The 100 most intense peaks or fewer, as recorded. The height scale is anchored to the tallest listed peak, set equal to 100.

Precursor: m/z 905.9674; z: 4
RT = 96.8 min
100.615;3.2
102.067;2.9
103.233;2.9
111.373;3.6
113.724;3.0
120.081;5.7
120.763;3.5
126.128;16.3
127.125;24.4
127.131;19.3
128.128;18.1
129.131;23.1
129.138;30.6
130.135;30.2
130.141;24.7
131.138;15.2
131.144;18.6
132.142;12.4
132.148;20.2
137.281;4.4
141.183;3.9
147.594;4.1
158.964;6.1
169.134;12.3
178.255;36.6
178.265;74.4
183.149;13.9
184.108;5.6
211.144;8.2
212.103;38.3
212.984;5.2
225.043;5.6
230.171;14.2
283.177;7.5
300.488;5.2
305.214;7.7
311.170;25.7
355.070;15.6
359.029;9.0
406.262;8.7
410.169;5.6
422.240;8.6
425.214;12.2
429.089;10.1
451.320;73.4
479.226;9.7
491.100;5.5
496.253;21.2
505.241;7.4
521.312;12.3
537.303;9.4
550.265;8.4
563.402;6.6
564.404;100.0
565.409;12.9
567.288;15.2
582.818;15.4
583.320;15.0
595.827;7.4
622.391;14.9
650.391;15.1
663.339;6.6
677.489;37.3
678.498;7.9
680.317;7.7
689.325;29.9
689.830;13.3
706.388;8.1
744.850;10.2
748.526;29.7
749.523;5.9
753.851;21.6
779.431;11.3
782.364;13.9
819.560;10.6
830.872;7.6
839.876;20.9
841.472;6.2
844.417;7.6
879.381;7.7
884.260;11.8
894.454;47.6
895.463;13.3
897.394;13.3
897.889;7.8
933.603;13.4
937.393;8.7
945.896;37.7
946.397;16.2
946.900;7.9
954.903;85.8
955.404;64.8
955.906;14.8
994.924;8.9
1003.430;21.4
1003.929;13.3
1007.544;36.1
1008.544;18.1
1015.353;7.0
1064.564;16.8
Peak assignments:
451.320  y1 +K[TMTpro]
564.404  y2 +L
677.489  y3 +I
748.526  y4 +A
819.560  y5 +A
933.603  y6 +N
622.391  y9^2 +PNV
406.262  b1 +[TMTpro]-T
537.303  b2 +M
650.391  b3 +L
779.431  b4 +E
894.454  b5 +D
1007.544  b6 +L
1064.564  b7 +G
311.170  int. PNV
422.240  int. PLPN
425.214  int. PNVN
496.253  int. PNVNA
521.312  int. PLPNV
567.288  int. PNVNAA
305.214  whole tag
126.128  reporter
127.125  reporter
127.131  reporter
128.128  reporter
129.131  reporter
129.138  reporter
130.135  reporter
130.141  reporter
131.138  reporter
131.144  reporter
132.142  reporter
132.148  reporter
565.409  y2 M+1
678.498  y3 M+1
749.523  y4 M+1
895.463  b5 M+1
1008.544  b6 M+1
Best hit: [TMTpro]-TMLEDLGM[Oxidation]DNEGDDDPVPLPNVNAAILK[TMTpro]
Chance of being right: 99%
PTMs: a TMTpro tag on the N-terminus, oxidation on M8 and a TMTpro tag on K28; Mass error: +4.4 ppm; Intensity explained: 49%; Bonds covered: 14 of 27; Source protein: S-phase kinase-associated protein 1 (Skp1, Q3TL58); Protein positions: 29-56; Species: Mus musculus; Neutral mass: 3619.840 Da; Stretches of unproven order: M8-L19, P20-V22

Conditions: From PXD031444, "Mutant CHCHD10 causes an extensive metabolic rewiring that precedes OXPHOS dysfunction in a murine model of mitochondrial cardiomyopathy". The material is from Mus musculus. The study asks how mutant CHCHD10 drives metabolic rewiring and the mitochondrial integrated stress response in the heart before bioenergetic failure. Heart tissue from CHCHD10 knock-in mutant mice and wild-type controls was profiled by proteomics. Conditions of this sample: material: heart. Digestion of the proteins employed trypsin. Measured on Orbitrap Fusion Lumos (HCD).